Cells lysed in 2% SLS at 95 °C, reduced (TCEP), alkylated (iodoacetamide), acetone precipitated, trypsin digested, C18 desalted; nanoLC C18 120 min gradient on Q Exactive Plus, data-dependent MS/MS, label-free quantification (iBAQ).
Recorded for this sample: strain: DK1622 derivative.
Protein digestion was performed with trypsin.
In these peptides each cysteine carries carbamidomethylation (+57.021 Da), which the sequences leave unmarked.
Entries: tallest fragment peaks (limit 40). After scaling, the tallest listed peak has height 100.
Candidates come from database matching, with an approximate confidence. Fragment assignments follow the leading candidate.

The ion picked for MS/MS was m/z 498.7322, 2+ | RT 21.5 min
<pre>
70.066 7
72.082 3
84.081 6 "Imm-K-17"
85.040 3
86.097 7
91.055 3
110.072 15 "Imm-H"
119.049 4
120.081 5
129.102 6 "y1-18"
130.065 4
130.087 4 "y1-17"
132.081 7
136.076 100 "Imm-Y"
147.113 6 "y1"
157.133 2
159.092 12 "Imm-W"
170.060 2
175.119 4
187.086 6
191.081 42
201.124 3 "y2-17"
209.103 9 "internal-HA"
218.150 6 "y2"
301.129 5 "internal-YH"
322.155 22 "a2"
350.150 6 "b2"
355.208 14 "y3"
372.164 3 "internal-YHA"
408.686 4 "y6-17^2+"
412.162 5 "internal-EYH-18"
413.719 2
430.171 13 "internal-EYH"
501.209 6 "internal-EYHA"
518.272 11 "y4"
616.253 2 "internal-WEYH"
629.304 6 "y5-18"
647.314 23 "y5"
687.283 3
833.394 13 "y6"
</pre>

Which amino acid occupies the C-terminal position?
Lysine, i.e. K.

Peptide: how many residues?
The peptide has 7 residues.

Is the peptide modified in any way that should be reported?
No, none.

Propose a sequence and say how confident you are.
YWEYHAK
Confidence in the match: very high